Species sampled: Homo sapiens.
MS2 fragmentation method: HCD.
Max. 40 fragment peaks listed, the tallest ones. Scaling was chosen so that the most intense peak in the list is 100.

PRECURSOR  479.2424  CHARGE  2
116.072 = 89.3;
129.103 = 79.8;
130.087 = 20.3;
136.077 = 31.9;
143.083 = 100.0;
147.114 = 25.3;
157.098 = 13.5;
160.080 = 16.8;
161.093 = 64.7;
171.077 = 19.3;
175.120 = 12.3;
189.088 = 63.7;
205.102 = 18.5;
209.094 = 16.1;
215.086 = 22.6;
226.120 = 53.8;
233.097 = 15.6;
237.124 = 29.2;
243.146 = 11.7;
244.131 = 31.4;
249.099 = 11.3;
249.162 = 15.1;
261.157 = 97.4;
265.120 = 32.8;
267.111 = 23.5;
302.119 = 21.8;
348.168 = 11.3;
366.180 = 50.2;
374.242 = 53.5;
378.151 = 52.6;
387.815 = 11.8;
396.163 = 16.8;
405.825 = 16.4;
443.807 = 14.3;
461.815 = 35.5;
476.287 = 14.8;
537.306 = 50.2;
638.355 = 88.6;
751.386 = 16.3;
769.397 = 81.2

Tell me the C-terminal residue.
K, that is, lysine.

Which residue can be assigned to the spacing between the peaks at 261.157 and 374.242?
A residue mass of 113.084, that of leucine or isoleucine (L/I), matches the observed gap of 113.085.

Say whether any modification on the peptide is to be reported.
The answer is no.

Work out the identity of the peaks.
m/z 129.103: y1-18
m/z 130.087: y1-17
m/z 136.077: immonium Y
m/z 147.114: y1
m/z 161.093: a2
m/z 171.077: b2-18
m/z 189.088: b2
m/z 205.102: internal TM-28
m/z 215.086: internal TM-18
m/z 233.097: internal TM
m/z 237.124: internal TY-28
m/z 243.146: y2-18
m/z 244.131: y2-17
m/z 261.157: y2
m/z 265.120: internal TY
m/z 302.119: b3-18
m/z 374.242: y3
m/z 378.151: internal MTY-18
m/z 396.163: internal MTY
m/z 537.306: y4
m/z 638.355: y5
m/z 751.386: y6-18
m/z 769.397: y6

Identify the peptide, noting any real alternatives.
STMTYLNK
Confidence: almost certain

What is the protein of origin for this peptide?
Grainyhead-like protein 1 homolog (GRHL1, Q9NZI5), residues 269 to 276.

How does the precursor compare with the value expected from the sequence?
The error is +6.8 ppm relative to the theoretical m/z of 479.2391.